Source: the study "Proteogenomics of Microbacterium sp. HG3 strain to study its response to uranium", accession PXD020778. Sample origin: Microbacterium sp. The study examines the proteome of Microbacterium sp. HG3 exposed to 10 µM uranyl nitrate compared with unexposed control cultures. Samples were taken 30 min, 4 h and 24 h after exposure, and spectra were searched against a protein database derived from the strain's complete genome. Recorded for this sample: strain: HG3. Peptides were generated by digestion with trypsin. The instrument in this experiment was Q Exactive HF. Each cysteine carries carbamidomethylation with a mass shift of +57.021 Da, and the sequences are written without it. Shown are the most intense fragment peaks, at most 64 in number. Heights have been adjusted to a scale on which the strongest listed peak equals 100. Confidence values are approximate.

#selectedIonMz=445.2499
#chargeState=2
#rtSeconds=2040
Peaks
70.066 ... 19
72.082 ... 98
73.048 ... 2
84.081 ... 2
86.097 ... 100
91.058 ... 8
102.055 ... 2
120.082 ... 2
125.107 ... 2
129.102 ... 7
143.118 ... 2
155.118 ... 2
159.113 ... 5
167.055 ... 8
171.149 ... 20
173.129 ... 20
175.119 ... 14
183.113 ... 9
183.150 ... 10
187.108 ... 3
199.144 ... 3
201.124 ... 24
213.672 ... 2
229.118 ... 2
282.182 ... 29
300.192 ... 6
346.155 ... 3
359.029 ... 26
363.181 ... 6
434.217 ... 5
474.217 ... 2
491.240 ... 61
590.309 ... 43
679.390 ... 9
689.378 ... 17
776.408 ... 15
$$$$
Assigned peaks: y1 +R at 175.12 | y3 +GM at 363.18 | y4 +A at 434.22 | y5 +G at 491.24 | y6 +V at 590.31 | y7 +V at 689.38 | y8 +S at 776.41 | b2 +LS at 201.12 | b3 +V at 300.19 | y3-NH3 at 346.16 | y5-NH3 at 474.22 | b2-H2O at 183.11 | b3-H2O at 282.18 | a2 at 173.13 | int. SV-CO at 159.11 | int. VV-CO at 171.15 | int. SV at 187.11 | int. VV at 199.14 | imm V at 72.08 | imm L/I at 86.10
Peptide call: LSVVGAGMR
Certainty: confident, 99%
Modified residues: none
Molecular formula: C37H68N12O11S
Theoretical neutral mass: 888.4851 Da
Bonds covered: 7 of 8
Measured neutral mass: 888.485 Da